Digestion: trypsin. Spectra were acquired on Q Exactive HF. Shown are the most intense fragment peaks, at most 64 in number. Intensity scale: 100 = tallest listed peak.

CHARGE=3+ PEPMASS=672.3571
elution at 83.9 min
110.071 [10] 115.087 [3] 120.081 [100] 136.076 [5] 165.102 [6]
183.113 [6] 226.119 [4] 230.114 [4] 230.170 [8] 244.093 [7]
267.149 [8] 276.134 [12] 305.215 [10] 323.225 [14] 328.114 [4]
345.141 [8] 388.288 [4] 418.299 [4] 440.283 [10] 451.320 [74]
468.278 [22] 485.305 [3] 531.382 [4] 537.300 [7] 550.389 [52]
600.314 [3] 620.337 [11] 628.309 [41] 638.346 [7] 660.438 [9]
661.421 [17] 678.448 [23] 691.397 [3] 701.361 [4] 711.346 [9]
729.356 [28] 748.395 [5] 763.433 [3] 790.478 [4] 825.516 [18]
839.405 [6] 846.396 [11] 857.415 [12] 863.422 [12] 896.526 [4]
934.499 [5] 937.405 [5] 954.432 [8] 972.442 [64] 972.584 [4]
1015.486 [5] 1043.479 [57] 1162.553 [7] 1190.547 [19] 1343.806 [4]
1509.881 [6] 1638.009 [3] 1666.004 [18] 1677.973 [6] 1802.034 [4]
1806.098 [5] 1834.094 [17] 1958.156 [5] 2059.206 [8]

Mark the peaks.
451.32 = y1; 550.39 = y2; 678.45 = y3; 825.52 = y4; 972.58 = y5; 468.28 = b1; 628.31 = b2; 729.36 = b3; 857.42 = b4; 972.44 = b5; 1043.48 = b6; 1190.55 = b7; 660.44 = y3-H2O; 661.42 = y3-NH3; 711.35 = b3-H2O; 839.41 = b4-H2O; 954.43 = b5-H2O; 440.28 = a1; 600.31 = a2; 701.36 = a3; 1015.49 = a6; 1162.55 = a7; 230.11 = int. TQ; 244.09 = int. QD; 276.13 = int. FQ; 345.14 = int. TQD; 120.08 = immonium F; 136.08 = immonium Y; 305.22 = whole tag

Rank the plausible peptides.
[+304.2071]-YC[+57.0215]TQDAFFQVK[+304.2071] - 99%

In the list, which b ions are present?
b1, b2, b3, b4, b5, b6 and b7.